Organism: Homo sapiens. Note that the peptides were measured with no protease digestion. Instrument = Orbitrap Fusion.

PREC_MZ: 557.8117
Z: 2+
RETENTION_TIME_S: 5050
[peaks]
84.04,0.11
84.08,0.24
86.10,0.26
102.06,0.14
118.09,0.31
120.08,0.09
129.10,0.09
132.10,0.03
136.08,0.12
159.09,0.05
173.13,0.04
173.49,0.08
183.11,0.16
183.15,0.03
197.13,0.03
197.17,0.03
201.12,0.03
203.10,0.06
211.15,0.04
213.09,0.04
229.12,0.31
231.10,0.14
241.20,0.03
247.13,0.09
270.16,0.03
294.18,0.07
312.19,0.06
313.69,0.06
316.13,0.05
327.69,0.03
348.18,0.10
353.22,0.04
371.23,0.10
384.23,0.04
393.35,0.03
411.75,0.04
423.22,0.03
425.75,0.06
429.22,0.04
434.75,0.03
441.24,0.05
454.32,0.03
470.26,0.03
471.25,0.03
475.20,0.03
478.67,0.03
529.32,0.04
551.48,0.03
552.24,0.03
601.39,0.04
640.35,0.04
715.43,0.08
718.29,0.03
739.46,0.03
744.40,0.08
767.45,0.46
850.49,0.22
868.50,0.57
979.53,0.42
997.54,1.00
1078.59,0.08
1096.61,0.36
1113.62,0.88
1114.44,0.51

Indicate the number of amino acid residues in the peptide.
Residue count: 9.

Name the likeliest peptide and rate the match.
KLEWPLTEV
Conf.: 99%

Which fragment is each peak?
118.09 is y(1); 247.13 is y(2); 348.18 is y(3); 744.40 is y(6); 371.23 is b(3); 327.69 is b(5) 2+; 767.45 is b(6); 384.23 is b(6) 2+; 868.50 is b(7); 434.75 is b(7) 2+; 997.54 is b(8); 229.12 is y(2)-H2O; 353.22 is b(3)-H2O; 850.49 is b(7)-H2O; 425.75 is b(7)-H2O 2+; 979.53 is b(8)-H2O; 183.15 is internal PL-CO; 203.10 is internal TE-CO; 211.15 is internal PL; 213.09 is internal TE-H2O; 231.10 is internal TE; 294.18 is internal PLT-H2O; 312.19 is internal PLT; 316.13 is internal EW; 429.22 is internal LEW; 441.24 is internal PLTE; 84.04 is immonium E-H2O; 84.08 is immonium K-NH3; 86.10 is immonium L/I; 102.06 is immonium E; 159.09 is immonium W

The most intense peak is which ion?
m/z 997.54, ion b(8), the first 8 residues (KLEWPLTE), charge 1+.

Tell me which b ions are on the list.
b3, b5, b6, b7 and b8.